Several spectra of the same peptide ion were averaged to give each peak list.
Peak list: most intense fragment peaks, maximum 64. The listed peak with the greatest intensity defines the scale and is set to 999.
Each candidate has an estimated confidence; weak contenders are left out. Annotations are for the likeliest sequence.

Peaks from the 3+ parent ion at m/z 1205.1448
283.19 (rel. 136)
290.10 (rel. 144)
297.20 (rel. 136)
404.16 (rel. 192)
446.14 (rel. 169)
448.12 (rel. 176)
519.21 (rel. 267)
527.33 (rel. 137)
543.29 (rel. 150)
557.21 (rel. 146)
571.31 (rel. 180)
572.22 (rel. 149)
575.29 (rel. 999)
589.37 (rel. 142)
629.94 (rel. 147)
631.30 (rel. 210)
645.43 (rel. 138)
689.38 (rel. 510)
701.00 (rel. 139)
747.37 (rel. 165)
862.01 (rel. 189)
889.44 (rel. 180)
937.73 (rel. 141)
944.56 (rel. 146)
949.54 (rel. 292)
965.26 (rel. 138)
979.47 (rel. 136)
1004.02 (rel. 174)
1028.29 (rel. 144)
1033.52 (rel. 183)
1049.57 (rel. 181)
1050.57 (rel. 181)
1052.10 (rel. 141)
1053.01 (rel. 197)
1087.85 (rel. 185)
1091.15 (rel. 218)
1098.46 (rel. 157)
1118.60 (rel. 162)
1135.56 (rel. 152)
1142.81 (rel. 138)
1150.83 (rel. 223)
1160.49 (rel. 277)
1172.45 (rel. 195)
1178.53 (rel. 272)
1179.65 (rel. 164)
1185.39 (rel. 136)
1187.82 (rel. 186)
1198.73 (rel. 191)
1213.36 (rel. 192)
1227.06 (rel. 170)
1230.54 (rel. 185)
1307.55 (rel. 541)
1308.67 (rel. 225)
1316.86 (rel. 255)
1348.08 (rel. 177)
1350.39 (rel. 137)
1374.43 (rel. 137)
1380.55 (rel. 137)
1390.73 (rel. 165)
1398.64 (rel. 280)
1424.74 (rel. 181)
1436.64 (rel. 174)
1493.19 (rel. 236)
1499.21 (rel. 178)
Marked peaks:
290.10 → y2 +DR
575.29 → y5 +PST
689.38 → y6 +N
889.44 → y8 +EA
1178.53 → y10 +EC[Carbamidomethyl]
1307.55 → y11 +E
1436.64 → y12 +E
747.37 → b7
1160.49 → y10-H2O
1049.57 → y9 or y17^2
1179.65 → y10 M+1
1308.67 → y11 M+1
Best hit: VDTC[Carbamidomethyl]AAEFATDTAYM[Oxidation]YSTYEEEC[Carbamidomethyl]EANPSTDR
Estimated probability: 90%
Modified residues: carbamidomethylation on C4, oxidation on M15 and carbamidomethylation on C23
Chemical formula: C149H217N37O62S3
Backbone bonds with an ion: 8 of 30
Protein's organism: Escherichia coli
Order taken from the database: V1-E7, F8-Y19, E22-C23, E24-A25, P27-T29, D30-R31

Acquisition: This one is from Escherichia coli. Ions fragmented via HCD. Low-resolution MS/MS; allow 0.5 m/z on fragment masses.